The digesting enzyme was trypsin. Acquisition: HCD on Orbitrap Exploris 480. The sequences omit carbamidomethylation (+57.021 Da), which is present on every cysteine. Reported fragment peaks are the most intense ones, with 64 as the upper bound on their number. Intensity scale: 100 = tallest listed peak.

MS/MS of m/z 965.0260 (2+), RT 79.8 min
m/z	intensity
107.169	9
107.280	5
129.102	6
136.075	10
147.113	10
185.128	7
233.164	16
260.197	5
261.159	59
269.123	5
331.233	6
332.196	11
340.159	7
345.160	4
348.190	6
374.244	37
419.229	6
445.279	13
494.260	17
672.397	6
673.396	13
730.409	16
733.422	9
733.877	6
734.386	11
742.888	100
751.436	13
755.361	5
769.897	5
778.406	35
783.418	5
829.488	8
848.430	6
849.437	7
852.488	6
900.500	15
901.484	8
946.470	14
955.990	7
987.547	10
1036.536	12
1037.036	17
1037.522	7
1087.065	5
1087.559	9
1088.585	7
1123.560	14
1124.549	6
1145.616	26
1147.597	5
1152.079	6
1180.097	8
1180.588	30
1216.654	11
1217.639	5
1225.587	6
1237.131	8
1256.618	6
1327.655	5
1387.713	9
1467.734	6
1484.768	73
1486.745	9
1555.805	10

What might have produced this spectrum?
- LFIAPGNAGTSAVGENVAIK [0.99]

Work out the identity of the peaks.
742.888 = y16 2+, 1484.768 = y16, 261.159 = b2, 374.244 = b3, 778.406 = y17 2+, 1145.616 = y12, 233.164 = a2, 730.409 = y7, 445.279 = b4, 332.196 = internal-FIA, 1216.654 = y13, 987.547 = y10, 147.113 = y1, 1555.805 = y17, 1387.713 = y15, 185.128 = internal-IA, 1088.585 = y11, 340.159 = internal-APGN, 733.877 = y16-H2O 2+, 129.102 = y1-H2O, 331.233 = y3, 1467.734 = y16-NH3, 260.197 = y2, 269.123 = internal-PGN, 769.897 = y17-NH3 2+

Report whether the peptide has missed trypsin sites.
Zero missed sites.

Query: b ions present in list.
b2, b3 and b4.

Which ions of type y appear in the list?
y1, y2, y3, y7, y10, y11, y12, y13, y15, y16 and y17.

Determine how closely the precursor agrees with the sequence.
The m/z calculates to 965.0256, so the error is +0.4 ppm.